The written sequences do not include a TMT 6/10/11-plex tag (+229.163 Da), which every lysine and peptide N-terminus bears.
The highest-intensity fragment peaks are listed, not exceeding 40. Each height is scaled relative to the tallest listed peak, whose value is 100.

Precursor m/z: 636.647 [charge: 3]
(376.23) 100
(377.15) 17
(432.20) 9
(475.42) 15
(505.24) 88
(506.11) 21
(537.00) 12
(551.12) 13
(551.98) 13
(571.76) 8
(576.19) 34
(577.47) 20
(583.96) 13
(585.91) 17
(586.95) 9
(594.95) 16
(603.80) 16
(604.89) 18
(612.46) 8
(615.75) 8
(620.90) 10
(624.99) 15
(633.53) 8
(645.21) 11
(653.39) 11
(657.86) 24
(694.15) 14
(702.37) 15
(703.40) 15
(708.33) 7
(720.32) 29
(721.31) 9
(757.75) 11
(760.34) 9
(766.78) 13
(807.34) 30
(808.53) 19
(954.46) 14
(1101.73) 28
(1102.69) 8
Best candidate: ATSSS[Phospho]PNFSSGAEK
Probability: 0.60
Close rivals: ATSS[Phospho]SPNFSSGAEK, 0.20; ATS[Phospho]SSPNFSSGAEK, 0.15; AT[Phospho]SSSPNFSSGAEK, 0.05
Peaks accounted for, taking the likeliest candidate:
376.23 → y(1)
505.24 → y(2)
720.32 → y(5)
807.34 → y(6)
954.46 → y(7)
551.12 → b(8)++
594.95 → b(9)++
766.78 → b(13)++
645.21 → b(5)-H3PO4
585.91 → b(9)-H2O++
653.39 → b(12)-H3PO4++
757.75 → b(13)-H2O++
576.19 → y(3) or b(4)
657.86 → b(11)-H2O++ or y(10)-H2O++
702.37 → b(12)++ or y(5)-H2O
377.15 → y(1) isotope
506.11 → y(2) isotope
721.31 → y(5) isotope
808.53 → y(6) isotope

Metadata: The origin of the sample is Drosophila melanogaster. Sample conditions: material: mature oocytes and activated unfertilized eggs (mixed in TMT set); extract: global proteome (high-pH reversed-phase fractions combined); mixed conditions: control and calcineurin-perturbed germline, oocyte and activated egg. The peptides come from proteins digested with trypsin. What were the spectra measured on? Orbitrap Fusion. Low-resolution MS/MS; allow 0.5 m/z on fragment masses.